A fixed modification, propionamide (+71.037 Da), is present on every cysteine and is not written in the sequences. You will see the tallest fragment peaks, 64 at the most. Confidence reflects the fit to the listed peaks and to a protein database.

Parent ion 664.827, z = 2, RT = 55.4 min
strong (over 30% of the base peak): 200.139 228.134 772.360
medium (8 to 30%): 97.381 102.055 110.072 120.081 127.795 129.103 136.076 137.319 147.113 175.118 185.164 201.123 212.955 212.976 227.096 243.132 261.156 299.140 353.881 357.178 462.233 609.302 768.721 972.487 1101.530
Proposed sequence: NLESLYFSNNK, firm, 99%
Matched intensity: 68%
Bonds covered: 7 of 10
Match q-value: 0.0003
From protein: Volume-regulated anion channel subunit LRRC8D (LRRC8D, A4IFE5)
Residues: 707-717
Protein's organism: Bos taurus
Measured neutral mass: 1327.639 Da
Peak identities: 200.14 a2, 228.13 b2, 772.36 y6, 120.08 Imm-F, 201.12 SL internal, 102.06 Imm-E, 1101.53 y9, 609.30 y5, 972.49 y8, 261.16 y2, 129.10 y1-H2O, 462.23 y4, 136.08 Imm-Y, 147.11 y1, 357.18 b3

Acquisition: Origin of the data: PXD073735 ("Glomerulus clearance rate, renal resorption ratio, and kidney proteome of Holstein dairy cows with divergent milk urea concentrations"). The sample was taken from Bos taurus. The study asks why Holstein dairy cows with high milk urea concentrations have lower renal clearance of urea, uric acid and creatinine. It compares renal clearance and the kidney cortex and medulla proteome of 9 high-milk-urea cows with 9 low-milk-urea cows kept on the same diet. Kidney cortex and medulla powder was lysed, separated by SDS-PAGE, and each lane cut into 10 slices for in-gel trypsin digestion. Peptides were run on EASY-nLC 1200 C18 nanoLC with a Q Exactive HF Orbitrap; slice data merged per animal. The sample: strain: German Holstein; material: kidney cortex and medulla; medium: total mixed ration, 15% crude protein. Proteolytic enzyme: trypsin. Instrument: Q Exactive HF.